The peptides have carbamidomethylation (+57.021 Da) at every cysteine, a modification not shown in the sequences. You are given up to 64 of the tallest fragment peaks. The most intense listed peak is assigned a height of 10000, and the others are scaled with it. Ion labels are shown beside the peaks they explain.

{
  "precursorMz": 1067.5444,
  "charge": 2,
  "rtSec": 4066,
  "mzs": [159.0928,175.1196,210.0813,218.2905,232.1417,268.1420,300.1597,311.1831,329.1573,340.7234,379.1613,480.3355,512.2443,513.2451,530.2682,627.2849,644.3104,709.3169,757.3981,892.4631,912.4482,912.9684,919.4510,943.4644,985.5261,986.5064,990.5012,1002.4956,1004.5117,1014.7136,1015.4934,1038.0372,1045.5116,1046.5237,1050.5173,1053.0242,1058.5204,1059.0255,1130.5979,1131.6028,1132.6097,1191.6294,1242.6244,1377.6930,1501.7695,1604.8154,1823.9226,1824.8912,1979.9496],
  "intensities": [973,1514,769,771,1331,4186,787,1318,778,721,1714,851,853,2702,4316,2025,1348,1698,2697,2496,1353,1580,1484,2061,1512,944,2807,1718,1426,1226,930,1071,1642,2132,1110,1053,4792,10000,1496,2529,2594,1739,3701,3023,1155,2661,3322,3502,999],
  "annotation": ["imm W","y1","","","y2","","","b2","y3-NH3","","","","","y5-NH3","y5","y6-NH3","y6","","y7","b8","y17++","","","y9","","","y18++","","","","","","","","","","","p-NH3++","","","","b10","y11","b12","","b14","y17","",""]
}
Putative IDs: {"(+26.02)-QRPGQGLEWIGEINPSNGR": 0.80}
Observed mass: 2133.074 Da

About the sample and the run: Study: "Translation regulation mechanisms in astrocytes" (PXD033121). The origin of the sample is Mus musculus. The proteins were cleaved with trypsin. Note that the data were acquired on Q Exactive HF with HCD fragmentation.